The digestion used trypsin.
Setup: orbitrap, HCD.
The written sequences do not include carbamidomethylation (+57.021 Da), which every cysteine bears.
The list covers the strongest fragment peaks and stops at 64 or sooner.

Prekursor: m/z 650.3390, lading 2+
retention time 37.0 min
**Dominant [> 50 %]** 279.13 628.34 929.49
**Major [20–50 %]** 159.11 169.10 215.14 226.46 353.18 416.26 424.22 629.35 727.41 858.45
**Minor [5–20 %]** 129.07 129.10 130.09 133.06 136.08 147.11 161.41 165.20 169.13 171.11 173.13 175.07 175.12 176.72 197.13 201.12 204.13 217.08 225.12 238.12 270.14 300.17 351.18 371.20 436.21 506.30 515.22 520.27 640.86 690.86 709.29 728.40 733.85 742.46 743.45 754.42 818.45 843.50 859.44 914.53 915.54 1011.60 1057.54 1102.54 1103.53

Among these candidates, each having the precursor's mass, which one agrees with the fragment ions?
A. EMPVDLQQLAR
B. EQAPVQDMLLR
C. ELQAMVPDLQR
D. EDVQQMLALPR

C (ELQAMVPDLQR). Series b and y, matched ions: 1 for A, 1 for B, 8 for C and 1 for D.

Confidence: 0.99
Explained peaks: 169.13 is int VP-CO, 175.12 is y1, 197.13 is int VP, 215.14 is a2, 225.12 is b2-H2O, 353.18 is b3-H2O, 371.20 is b3, 416.26 is y3, 424.22 is b4-H2O, 520.27 is y9-H2O++, 628.34 is y5, 727.41 is y6, 858.45 is y7, 929.49 is y8, 1057.54 is y9